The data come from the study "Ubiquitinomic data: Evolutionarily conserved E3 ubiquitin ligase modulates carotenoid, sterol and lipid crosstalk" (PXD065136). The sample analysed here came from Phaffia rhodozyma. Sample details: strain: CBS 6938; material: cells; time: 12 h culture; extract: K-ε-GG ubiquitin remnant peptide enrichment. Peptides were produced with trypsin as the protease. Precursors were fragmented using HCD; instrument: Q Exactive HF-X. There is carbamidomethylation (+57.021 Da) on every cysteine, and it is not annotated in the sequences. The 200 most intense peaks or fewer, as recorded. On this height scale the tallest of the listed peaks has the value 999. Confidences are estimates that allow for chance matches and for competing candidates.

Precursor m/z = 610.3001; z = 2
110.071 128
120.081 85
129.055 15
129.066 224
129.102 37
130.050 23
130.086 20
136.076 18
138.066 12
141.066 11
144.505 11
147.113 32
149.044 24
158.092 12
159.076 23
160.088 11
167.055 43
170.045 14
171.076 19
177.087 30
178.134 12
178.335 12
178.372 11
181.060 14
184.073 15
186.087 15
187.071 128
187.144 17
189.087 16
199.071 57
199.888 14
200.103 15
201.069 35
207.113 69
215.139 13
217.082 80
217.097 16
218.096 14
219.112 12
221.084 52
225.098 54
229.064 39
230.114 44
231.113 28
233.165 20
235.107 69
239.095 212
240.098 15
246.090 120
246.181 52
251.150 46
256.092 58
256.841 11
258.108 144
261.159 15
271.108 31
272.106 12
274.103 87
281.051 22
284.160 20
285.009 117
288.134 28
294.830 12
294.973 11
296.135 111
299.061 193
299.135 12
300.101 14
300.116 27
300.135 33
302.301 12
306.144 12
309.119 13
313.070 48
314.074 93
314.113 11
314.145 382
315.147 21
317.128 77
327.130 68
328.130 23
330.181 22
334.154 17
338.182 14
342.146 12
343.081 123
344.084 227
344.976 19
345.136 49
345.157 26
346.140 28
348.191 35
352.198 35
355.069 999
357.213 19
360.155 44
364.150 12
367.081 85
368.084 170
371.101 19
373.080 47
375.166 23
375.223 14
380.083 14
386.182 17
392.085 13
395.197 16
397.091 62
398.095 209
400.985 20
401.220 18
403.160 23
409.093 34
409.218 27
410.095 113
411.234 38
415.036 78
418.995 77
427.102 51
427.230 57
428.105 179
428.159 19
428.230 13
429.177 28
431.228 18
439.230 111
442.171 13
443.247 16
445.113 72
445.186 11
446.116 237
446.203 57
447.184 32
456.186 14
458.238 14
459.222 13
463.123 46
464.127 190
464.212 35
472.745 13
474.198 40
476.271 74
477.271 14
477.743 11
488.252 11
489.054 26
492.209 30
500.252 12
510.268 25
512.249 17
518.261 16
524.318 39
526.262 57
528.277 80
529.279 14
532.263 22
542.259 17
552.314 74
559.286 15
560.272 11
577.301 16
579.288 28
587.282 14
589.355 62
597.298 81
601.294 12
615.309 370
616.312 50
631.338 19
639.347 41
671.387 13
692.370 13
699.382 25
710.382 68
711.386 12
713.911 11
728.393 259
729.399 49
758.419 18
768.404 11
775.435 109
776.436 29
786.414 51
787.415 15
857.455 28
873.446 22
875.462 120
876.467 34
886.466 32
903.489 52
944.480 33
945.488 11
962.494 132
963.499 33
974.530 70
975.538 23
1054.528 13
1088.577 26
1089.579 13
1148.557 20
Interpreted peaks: 177.09 (y2) | 314.15 (y3) | 427.23 (y4) | 528.28 (y5) | 615.31 (y6) | 728.39 (y7) | 875.46 (y8) | 962.49 (y9) | 1148.56 (y11) | 129.07 (b2) | 258.11 (b3) | 492.21 (b5) | 159.08 (y2-H2O) | 296.14 (y3-H2O) | 409.22 (y4-H2O) | 510.27 (y5-H2O) | 597.30 (y6-H2O) | 710.38 (y7-H2O) | 857.46 (y8-H2O) | 944.48 (y9-H2O) | 472.75 (y9-H2O++) | 327.13 (b4-H2O) | 474.20 (b5-H2O) | 587.28 (b6-H2O) | 230.11 (a3) | 464.21 (a5) | 601.29 (parent-H2O++) | 256.09 (internal GES-H2O) | 274.10 (internal GES) | 330.18 (internal SFL-H2O) | 338.18 (internal LHS) | 346.14 (internal ESF-H2O) | 348.19 (internal SFL) | 352.20 (internal TLH) | 364.15 (internal ESF) | 439.23 (internal STLH) | 110.07 (imm H) | 120.08 (imm F) | 315.15 (y3 iso1) | 328.13 (b4-H2O iso1) | 428.23 (y4 iso1) | 529.28 (y5 iso1) | 616.31 (y6 iso1) | 711.39 (y7-H2O iso1) | 729.40 (y7 iso1) | 876.47 (y8 iso1) | 945.49 (y9-H2O iso1) | 963.50 (y9 iso1)
Best hit: AGESFLSTLHSA
ID confidence: confident
Modifications: none
Formula: C53H82N14O19
Share of listed intensity explained: 32%
Bond coverage: 10 of 11
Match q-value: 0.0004
Protein's organism: Phaffia rhodozyma
Measured neutral mass: 1218.586 Da
Order taken from the database: S11-A12